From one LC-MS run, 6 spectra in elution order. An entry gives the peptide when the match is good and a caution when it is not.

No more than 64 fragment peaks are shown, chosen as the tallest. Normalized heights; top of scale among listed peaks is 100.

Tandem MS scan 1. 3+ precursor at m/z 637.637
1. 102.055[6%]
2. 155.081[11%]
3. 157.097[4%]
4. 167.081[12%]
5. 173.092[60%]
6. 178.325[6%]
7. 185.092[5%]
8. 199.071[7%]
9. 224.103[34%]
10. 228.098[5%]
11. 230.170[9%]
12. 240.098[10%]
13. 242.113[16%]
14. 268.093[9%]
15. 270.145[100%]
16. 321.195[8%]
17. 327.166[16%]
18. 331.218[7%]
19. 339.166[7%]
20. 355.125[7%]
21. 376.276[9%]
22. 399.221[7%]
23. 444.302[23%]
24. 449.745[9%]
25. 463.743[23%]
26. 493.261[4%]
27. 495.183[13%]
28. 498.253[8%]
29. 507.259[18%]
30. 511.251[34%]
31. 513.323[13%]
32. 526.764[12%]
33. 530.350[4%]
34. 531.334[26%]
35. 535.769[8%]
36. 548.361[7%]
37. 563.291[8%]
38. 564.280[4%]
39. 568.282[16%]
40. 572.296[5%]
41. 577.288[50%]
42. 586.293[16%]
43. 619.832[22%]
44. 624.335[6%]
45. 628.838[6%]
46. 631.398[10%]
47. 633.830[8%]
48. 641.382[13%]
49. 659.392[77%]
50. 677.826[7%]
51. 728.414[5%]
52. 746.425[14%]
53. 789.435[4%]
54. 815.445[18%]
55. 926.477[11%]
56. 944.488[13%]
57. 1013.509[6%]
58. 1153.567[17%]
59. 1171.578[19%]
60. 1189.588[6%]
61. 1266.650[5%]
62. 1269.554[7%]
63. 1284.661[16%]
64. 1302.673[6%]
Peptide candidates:
#1 (+229.16)-TLSQSS(+79.97)ESGTLPSGPPG (medium)
#2 (+229.16)-TLSQSSES(+79.97)GTLPSGPPG (very low)
Organism: Mus musculus
Assigned peaks for the first candidate:
immonium E	102.055
y2-18	155.081
int PS-28	157.097
int PS-18	167.081
y2	173.092
int PS	185.092
int PSG-18	224.103
whole tag	230.170
int PSG	242.113
y3	270.145
y4	327.166
b1	331.218
int PSGP	339.166
int TLPS	399.221
b2	444.302
y6	511.251
b3-18	513.323
b3	531.334
y7	624.335
a4	631.398
b4-18	641.382
b4	659.392
b5-18	728.414
b5	746.425
b6-98	815.445
b7-98	944.488
b10-98	1189.588
b10-18	1269.554
b11-98	1302.673

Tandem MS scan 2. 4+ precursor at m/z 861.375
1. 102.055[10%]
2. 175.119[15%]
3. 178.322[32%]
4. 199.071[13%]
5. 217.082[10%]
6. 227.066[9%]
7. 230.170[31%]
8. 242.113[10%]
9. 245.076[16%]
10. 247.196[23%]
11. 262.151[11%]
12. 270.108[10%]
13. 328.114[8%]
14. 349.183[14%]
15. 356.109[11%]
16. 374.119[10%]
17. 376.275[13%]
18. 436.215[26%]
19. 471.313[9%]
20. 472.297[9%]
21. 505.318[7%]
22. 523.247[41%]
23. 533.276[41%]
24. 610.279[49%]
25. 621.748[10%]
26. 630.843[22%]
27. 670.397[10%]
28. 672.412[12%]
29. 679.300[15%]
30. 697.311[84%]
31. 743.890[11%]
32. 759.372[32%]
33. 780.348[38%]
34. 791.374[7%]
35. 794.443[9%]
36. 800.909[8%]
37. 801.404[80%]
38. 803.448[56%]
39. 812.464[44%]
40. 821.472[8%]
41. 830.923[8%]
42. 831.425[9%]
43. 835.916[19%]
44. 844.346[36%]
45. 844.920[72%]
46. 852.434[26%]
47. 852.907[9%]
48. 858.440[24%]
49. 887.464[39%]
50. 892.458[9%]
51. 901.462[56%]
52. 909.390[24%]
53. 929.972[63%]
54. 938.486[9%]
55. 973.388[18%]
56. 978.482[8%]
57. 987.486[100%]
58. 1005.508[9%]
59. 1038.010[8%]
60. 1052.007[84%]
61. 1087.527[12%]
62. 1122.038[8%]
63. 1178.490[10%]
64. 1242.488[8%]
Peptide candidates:
#1 (+229.16)-SSEPEVFVRPQ(+0.98)DSIGDEAS(+79.97)EEM(+15.99)SSSSSSR (fairly high)
Organism: Mus musculus; Residues whose order the peaks leave open: S1-E3, P4-E5, V8-R9, P10-Q11, S19-E20
Assigned peaks:
immonium E	102.055
y1	175.119
int SE-18	199.071
int SE	217.082
whole tag	230.170
int Q(+0.98)D	245.076
y2	262.151
y3	349.183
y4	436.215
y5	523.247
b3	533.276
y6	610.279
y12-98^2	621.748
b9^2	630.843
y7-18	679.300
y7	697.311
b11^2	743.890
b5	759.372
y8-64	780.348
b12^2	801.404
b13-18^2	835.916
y8	844.346
b13^2	844.920
b6	858.440
b14-18^2	892.458
b14^2	901.462
y9-64	909.390
b15^2	929.972
y9	973.388
b16-18^2	978.482
b16^2	987.486
b7	1005.508
b17^2	1052.007
b18^2	1087.527
b19-98^2	1122.038
y12-98	1242.488

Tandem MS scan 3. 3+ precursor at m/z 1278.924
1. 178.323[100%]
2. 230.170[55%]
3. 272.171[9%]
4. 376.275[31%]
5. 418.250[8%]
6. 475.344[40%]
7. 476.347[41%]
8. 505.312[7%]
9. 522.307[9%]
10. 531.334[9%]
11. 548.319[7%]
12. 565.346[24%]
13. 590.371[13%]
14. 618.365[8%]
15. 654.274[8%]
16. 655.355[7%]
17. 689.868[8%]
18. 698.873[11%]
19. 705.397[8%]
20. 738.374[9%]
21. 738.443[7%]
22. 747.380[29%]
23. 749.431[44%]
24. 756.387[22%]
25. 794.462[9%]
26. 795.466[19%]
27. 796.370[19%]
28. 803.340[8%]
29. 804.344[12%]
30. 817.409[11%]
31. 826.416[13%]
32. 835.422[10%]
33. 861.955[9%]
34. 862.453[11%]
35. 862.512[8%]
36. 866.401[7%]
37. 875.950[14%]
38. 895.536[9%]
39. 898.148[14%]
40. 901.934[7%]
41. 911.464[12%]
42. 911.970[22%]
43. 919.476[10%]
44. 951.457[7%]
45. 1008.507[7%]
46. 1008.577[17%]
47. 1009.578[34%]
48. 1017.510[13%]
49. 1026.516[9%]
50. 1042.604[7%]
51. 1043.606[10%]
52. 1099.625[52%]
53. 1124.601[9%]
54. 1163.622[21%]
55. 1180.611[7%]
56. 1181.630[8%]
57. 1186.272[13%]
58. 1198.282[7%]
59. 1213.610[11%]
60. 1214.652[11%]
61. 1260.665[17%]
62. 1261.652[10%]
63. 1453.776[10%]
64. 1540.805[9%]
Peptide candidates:
#1 (+229.16)-TSLSSLRSEHS(+79.97)N(+0.98)GTVAPDS(+79.97)PAADGPM(+15.99)LPSPPVPR as its M+1 isotope (fairly high)
Organism: Mus musculus; Residues whose order the peaks leave open: T1-S2, L6-D23, G24-M26, P28-S29, P30-V32, P33-R34
Assigned peaks:
whole tag	230.170
y2	272.171
b2	418.250
b8-18^2	522.307
b3	531.334
y5-17	548.319
y5	565.346
a4	590.371
b4	618.365
b10-18^2	655.355
b11-98^2	698.873
b5	705.397
y7	749.431
b12-98^2	756.387
b12-18^2	796.370
b14-98^2	835.422
y8	862.512
b18-98^2	1026.516
y10-64	1042.604
b8-18	1043.606
y11-64	1099.625
y11	1163.622
y12-64	1214.652
y15-64	1453.776

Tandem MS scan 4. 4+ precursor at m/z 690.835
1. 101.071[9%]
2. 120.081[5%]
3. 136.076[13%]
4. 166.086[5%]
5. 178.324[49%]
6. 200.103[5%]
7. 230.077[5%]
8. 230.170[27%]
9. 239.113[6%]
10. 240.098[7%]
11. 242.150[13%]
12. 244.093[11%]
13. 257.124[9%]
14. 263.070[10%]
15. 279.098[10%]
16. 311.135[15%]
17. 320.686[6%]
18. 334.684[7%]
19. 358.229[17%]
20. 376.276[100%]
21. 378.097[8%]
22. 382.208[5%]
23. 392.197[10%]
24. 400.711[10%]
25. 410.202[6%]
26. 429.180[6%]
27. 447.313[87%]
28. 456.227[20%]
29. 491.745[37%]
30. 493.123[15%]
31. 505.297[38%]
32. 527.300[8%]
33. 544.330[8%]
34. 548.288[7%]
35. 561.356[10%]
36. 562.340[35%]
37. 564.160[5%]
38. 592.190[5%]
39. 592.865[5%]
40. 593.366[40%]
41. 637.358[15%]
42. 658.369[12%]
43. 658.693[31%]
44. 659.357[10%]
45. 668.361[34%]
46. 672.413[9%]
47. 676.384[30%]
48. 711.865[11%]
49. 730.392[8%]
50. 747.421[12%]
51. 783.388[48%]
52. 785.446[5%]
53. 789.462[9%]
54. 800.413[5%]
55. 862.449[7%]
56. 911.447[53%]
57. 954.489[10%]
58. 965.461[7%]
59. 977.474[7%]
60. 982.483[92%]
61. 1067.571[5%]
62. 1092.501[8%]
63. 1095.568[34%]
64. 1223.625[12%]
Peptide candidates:
#1 (+229.16)-QFYDQALQQAVM(+15.99)DDDANN(+0.98)AK(+229.16) (medium)
#2 (+229.16)-QFYDQALQQAVM(+15.99)DDDAN(+0.98)NAK(+229.16) (very low)
Organism: Mus musculus
Assigned peaks for the first candidate:
immonium Q	101.071
immonium F	120.081
immonium Y	136.076
int QA	200.103
int NN(+0.98)	230.077
whole tag	230.170
int LQ	242.150
int DQ	244.093
int QQ	257.124
int M(+15.99)D	263.070
int YD	279.098
b1	358.229
y1	376.276
int M(+15.99)DD	378.097
y2	447.313
int M(+15.99)DDD	493.123
b2	505.297
y3-18	544.330
y3	562.340
y4-18	658.369
y4-17	659.357
b3	668.361
y4	676.384
y5-17	730.392
y5	747.421
b4	783.388
y6	862.449
b5	911.447
a6	954.489
b6-17	965.461
y7	977.474
b6	982.483
a7	1067.571
y8	1092.501
b7	1095.568
b8	1223.625

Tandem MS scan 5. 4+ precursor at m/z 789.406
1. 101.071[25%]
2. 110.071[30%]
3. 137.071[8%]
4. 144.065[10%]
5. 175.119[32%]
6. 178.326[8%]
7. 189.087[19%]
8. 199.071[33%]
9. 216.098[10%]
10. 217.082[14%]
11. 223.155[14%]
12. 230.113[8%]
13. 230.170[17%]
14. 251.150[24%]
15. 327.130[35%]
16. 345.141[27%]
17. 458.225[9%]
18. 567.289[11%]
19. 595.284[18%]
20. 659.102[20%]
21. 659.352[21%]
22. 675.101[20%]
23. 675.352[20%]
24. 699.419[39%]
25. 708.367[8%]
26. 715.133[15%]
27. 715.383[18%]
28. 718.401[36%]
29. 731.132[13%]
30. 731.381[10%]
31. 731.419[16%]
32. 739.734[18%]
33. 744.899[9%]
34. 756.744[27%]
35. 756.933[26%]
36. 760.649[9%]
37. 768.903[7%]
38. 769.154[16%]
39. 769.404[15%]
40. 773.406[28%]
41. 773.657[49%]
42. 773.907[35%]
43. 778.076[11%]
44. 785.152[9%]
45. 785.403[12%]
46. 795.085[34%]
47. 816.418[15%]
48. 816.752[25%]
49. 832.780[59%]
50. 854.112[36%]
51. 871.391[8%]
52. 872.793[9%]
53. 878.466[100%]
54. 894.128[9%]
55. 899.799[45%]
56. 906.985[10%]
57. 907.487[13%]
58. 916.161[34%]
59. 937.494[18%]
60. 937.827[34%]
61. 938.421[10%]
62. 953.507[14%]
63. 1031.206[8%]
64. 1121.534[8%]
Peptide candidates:
#1 DTQLHLDDALRGQDDLK(+229.16)EQLAM(+15.99)VER (fairly high)
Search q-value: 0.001; Organism: Mus musculus; Residues whose order the peaks leave open: A9-D15, L16-E24
Assigned peaks:
immonium Q	101.071
immonium H	110.071
y1	175.119
a2	189.087
b2-18	199.071
b2	217.082
whole tag	230.170
b3-18	327.130
b3	345.141
b4	458.225
a5	567.289
b5	595.284
y10-64^2	699.419
b6	708.367
y10^2	731.419
y17^3	739.734
y24^4	760.649
prec-64^4	773.406
prec-64^4+i	773.657
prec-64^4+2i	773.907
y18^3	778.076
prec-17^4	785.152
prec-17^4+i	785.403
y19^3	816.418
y19^3+i	816.752
y20^3	854.112
y21^3	899.799
y22^3	937.494
y22^3+i	937.827
b8	938.421

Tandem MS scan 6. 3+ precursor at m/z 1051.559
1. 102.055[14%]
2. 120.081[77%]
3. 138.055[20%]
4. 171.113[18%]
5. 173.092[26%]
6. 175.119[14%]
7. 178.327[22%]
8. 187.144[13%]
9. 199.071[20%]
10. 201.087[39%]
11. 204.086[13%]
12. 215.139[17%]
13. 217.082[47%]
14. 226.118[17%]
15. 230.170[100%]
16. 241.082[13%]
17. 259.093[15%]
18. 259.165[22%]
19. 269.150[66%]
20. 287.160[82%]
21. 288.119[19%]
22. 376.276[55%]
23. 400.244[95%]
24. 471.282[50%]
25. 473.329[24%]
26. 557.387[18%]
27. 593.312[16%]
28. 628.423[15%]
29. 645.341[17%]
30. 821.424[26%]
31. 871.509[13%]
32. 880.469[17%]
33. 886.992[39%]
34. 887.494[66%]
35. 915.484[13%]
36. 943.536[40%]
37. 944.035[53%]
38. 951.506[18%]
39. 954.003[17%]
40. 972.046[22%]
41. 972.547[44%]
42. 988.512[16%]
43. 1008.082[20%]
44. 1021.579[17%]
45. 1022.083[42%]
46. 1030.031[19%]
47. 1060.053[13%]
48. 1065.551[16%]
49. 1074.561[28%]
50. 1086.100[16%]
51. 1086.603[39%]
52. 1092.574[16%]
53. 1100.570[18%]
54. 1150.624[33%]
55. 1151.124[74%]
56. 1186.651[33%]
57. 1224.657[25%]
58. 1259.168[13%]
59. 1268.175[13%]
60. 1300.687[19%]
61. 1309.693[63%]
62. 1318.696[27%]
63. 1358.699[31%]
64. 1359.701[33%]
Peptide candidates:
#1 (+229.16)-TLLAAGDK(+72.02)DGDGK(+229.16)IGVEEFSTLVAES (low)
Assigned peaks:
immonium E	102.055
immonium F	120.081
y2-18	217.082
whole tag	230.170
y3-18	288.119
b3	557.387
b4	628.423
b7	871.509
b13^2	886.992
b13^2+i	887.494
b14^2	943.536
b14^2+i	944.035
b15^2	972.046
b15^2+i	972.547
b16^2	1021.579
b16^2+i	1022.083
b17^2	1086.100
b17^2+i	1086.603
b18^2	1150.624
b18^2+i	1151.124
b9	1186.651
b20-17^2	1259.168
b21-17^2	1309.693
b11	1358.699
b11+i	1359.701

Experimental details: Sample origin: Mus musculus. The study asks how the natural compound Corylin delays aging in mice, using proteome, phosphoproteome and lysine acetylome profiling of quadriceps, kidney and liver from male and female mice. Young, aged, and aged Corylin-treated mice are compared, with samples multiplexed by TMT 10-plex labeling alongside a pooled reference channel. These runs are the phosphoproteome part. Conditions of this sample: strain: C57BL/6J; material: quadriceps muscle; extract: TiO2 phosphopeptide enrichment (acetyl-lysine flow-through); sex: male; mixed groups: young, aged, aged + Corylin, pooled reference. Proteolytic enzyme: trypsin. Acquisition instrument: Orbitrap Fusion Lumos.